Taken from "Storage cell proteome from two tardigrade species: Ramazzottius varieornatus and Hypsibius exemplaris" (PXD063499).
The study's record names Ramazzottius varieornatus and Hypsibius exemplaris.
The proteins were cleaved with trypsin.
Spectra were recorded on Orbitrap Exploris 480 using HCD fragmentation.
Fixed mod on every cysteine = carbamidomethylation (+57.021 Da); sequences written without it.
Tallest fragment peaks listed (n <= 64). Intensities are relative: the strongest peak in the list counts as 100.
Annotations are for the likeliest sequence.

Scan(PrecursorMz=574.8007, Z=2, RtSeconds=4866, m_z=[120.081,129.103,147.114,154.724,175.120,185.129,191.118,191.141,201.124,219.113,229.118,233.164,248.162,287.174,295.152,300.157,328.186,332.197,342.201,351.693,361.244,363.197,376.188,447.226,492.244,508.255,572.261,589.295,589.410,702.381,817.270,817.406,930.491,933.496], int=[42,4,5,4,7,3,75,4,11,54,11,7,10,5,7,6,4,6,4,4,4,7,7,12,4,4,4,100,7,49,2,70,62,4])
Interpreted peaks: y1+ 175.120 | y3+ 363.197 | y4+ 492.244 | y5+ 589.295 | y5++ 295.152 | y6+ 702.381 | y6++ 351.693 | y7+ 817.406 | y8+ 930.491 | b2+ 219.113 | b3+ 332.197 | b4+ 447.226 | a2+ 191.118 | internal LD-CO 201.124 | internal LD 229.118 | internal LDL 342.201 | internal FLD 376.188 | Imm-F 120.081
ID: AFLDLPESTR, probability 99%
PTMs: none
Monoisotopic mass: 1147.5873 Da
Error: -0.4 ppm
Cleavages seen: 7 of 9
Protein: FAS1 domain-containing protein (BV898_14942, A0A9X6NAG9)
Protein's organism: Hypsibius exemplaris
Measured neutral mass: 1147.587 Da
Order taken from the database: A1-F2, S8-T9